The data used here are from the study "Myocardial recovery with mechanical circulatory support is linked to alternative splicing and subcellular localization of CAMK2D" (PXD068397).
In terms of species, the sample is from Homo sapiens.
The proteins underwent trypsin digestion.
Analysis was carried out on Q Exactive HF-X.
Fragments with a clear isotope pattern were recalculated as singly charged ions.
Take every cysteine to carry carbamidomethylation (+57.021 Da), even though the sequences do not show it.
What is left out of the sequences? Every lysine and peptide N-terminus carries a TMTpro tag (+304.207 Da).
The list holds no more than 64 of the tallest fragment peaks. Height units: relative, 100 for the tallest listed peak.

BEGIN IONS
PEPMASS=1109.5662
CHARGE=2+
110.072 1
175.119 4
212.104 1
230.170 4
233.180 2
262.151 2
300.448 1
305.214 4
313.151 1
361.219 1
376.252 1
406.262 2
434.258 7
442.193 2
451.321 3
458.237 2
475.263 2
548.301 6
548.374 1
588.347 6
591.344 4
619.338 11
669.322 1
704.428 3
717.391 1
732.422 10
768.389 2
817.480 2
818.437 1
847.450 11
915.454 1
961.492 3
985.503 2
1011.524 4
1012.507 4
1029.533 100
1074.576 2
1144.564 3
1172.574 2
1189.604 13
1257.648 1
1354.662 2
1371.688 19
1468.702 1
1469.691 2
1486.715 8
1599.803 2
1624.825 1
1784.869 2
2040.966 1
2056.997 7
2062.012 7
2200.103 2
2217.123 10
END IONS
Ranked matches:
1) ENALN[+0.9840]NLDPNTELNVSR (0.99)
Molecular formula: C86[13C]7H153N25[15N]2O35 | Monoisotopic mass: 2217.1198 Da | Mass error: -0.9 ppm | Intensity explained: 84% | Protein: Dystrobrevin alpha (DTNA, Q9Y4J8) | Location: 64-80
Labelled peaks: [(175.119, "y1"), (262.151, "y2"), (361.219, "y3"), (475.263, "y4"), (588.347, "y5"), (717.391, "y6"), (818.437, "y7"), (1029.533, "y9"), (1144.564, "y10"), (1257.648, "y11"), (1371.688, "y12"), (1486.715, "y13"), (1599.803, "y14"), (1784.869, "y16"), (434.258, "b1"), (548.301, "b2"), (619.338, "b3"), (732.422, "b4"), (847.450, "b5"), (961.492, "b6"), (1074.576, "b7"), (1189.604, "b8"), (458.237, "y4-17"), (915.454, "y8-17"), (1011.524, "y9-18"), (1012.507, "y9-17"), (1354.662, "y12-17"), (1468.702, "y13-18"), (1469.691, "y13-17"), (1172.574, "b8-17"), (406.262, "a1"), (591.344, "a3"), (704.428, "a4"), (212.104, "int PN"), (313.151, "int PNT"), (442.193, "int PNTE"), (669.322, "int PNTELN"), (305.214, "cleaved tag")]